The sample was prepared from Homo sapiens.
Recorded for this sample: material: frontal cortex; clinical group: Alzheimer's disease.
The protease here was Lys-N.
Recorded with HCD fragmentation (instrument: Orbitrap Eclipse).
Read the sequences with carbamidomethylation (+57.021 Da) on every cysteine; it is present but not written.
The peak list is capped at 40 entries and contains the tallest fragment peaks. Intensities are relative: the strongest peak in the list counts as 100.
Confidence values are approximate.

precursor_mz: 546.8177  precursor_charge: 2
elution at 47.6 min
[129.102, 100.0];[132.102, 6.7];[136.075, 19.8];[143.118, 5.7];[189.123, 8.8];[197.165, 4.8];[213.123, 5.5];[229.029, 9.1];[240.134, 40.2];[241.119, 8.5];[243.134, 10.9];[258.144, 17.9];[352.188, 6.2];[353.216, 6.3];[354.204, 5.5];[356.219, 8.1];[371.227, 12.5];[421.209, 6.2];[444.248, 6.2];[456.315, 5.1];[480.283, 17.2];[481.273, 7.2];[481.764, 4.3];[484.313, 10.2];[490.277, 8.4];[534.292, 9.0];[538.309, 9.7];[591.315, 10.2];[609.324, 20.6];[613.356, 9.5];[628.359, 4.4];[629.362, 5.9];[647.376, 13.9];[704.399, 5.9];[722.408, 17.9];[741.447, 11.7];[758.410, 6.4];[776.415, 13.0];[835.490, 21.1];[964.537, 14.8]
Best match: KELIEKYGI 99%
PTMs: none | Formula: C51H85N11O15 | Calculated monoisotopic mass: 1091.6227 Da | Share of listed intensity explained: 65%
Annotated peaks:
[129.102, 100.0] "?";[132.102, 6.7] "y1";[136.075, 19.8] "imm. Y";[143.118, 5.7] "?";[189.123, 8.8] "y2";[197.165, 4.8] "?";[213.123, 5.5] "?";[229.029, 9.1] "?";[240.134, 40.2] "b2-H2O";[241.119, 8.5] "b2-NH3";[243.134, 10.9] "internal EL";[258.144, 17.9] "b2";[352.188, 6.2] "y3";[353.216, 6.3] "b3-H2O";[354.204, 5.5] "b3-NH3";[356.219, 8.1] "internal ELI";[371.227, 12.5] "b3";[421.209, 6.2] "internal EKY";[444.248, 6.2] "b7-NH3 2+";[456.315, 5.1] "a4";[480.283, 17.2] "y4";[481.273, 7.2] "b8 2+";[481.764, 4.3] "?";[484.313, 10.2] "b4";[490.277, 8.4] "?";[534.292, 9.0] "internal IEKY";[538.309, 9.7] "p-NH3 2+";[591.315, 10.2] "y5-H2O";[609.324, 20.6] "y5";[613.356, 9.5] "b5";[628.359, 4.4] "?";[629.362, 5.9] "?";[647.376, 13.9] "?";[704.399, 5.9] "y6-H2O";[722.408, 17.9] "y6";[741.447, 11.7] "b6";[758.410, 6.4] "?";[776.415, 13.0] "?";[835.490, 21.1] "y7";[964.537, 14.8] "y8"